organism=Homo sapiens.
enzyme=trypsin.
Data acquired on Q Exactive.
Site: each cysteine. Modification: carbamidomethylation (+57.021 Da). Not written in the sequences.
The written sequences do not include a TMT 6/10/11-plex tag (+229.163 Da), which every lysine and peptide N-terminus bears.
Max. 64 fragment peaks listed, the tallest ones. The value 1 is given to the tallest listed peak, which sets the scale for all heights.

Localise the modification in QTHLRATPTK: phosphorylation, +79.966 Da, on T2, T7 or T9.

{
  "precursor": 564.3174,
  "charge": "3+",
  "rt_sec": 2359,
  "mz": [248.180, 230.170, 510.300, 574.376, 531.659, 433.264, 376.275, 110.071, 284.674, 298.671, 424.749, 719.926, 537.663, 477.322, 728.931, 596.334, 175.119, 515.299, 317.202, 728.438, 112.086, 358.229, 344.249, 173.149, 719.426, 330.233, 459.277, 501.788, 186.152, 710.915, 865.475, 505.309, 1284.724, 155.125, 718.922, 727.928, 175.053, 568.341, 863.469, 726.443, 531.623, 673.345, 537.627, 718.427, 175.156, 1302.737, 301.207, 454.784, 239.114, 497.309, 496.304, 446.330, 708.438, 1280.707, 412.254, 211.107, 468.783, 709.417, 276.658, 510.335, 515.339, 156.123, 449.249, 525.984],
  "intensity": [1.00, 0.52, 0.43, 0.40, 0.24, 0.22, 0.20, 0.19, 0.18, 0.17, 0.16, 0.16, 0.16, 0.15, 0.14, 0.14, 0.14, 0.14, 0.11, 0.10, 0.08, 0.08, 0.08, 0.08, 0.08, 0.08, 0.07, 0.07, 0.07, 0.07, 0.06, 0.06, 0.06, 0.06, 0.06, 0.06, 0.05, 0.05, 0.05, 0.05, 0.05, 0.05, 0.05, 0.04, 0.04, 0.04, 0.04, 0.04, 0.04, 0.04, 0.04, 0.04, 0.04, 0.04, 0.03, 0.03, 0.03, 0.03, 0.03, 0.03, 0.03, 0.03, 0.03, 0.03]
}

It is on T7, making the peptide QTHLRAT(+79.97)PTK. Evidence: y2 at 477.322 and y3 at 574.376. Fits T7. Does not fit T9. When tested against b3++ at 298.671, b5++ at 433.264 and b3 at 596.334, the placement at T7 holds and the placement at T2 does not.

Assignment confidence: 99%
Ion assignments: 376.275 y1, 477.322 y2, 574.376 y3, 358.229 b1, 459.277 b2, 596.334 b3, 298.671 b3++, 709.417 b4, 433.264 b5++, 468.783 b6++, 424.749 b5-NH3++, 510.300 b7-H3PO4++, 330.233 a1, 568.341 a3, 531.659 prec-H3PO4+++, 110.071 immonium H, 112.086 immonium R-NH3, 230.170 intact tag